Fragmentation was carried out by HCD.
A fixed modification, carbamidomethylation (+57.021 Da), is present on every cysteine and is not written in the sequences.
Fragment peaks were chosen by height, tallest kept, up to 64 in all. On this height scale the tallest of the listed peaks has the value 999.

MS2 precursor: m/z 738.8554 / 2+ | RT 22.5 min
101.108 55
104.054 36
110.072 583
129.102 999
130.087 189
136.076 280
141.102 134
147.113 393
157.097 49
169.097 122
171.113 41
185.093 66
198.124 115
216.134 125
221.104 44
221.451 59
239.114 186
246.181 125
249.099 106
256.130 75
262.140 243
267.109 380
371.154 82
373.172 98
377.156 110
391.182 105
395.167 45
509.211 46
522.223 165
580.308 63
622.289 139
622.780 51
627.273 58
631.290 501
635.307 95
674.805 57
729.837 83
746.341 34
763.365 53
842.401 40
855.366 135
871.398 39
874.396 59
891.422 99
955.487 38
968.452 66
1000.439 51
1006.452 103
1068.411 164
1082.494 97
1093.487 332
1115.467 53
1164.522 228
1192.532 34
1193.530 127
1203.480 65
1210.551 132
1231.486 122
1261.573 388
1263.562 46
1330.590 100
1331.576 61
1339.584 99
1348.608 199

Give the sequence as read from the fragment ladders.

The neutral mass calculated from the precursor m/z 738.8554 and charge 2+ is 1475.696 Da.

y series, read from the C-terminus, beginning at water plus a proton (19.018):
y1 147.113: +128.095 = K
y2 262.140: +115.027 = D
y3 391.182: +129.042 = E
y4 522.223: +131.041 = M
y5 635.307: +113.084 = L/I
y6 763.365: +128.058 = Q
y7 891.422: +128.057 = Q
y8 1006.452: +115.030 = D
y9 1093.487: +87.035 = S
y10 1164.522: +71.035 = A
y11 1261.573: +97.051 = P
y12 1348.608: +87.035 = S
End of the y ladder to MH+: 128.10 = K

b ions, from the N-terminus, starting at a proton (1.007):
b2 216.134: +215.127 = perhaps K + S (order unknown)
b ion 842.401: +626.267 = a gap, left open
b ion 955.487: +113.086 = L/I
b ion 1330.590: +375.103 = a gap, left open
Remaining mass between the last b ion and MH+ - H2O: 128.10 = K

The matching sequence is KSPASDQQLMEDK, which has a calculated mass of 1475.693 Da. The ladders do not distinguish L from I.

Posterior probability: 0.99
What each peak is: 101.108 is a1, 104.054 is immonium M, 129.102 is y1-H2O, 130.087 is y1-NH3, 141.102 is internal PA-CO, 147.113 is y1, 157.097 is internal SP-CO, 169.097 is internal PA, 185.093 is internal SP, 198.124 is b2-H2O, 216.134 is b2, 256.130 is internal SPA, 262.140 is y2, 371.154 is internal PASD, 373.172 is y3-H2O, 391.182 is y3, 522.223 is y4, 622.289 is y11-H2O 2+, 622.780 is y11-NH3 2+, 627.273 is internal PASDQQ, 631.290 is y11 2+, 635.307 is y5, 674.805 is y12 2+, 746.341 is y6-NH3, 763.365 is y6, 842.401 is b8, 874.396 is y7-NH3, 891.422 is y7, 955.487 is b9, 1006.452 is y8, 1093.487 is y9, 1164.522 is y10, 1261.573 is y11, 1330.590 is b12, 1331.576 is y12-NH3, 1348.608 is y12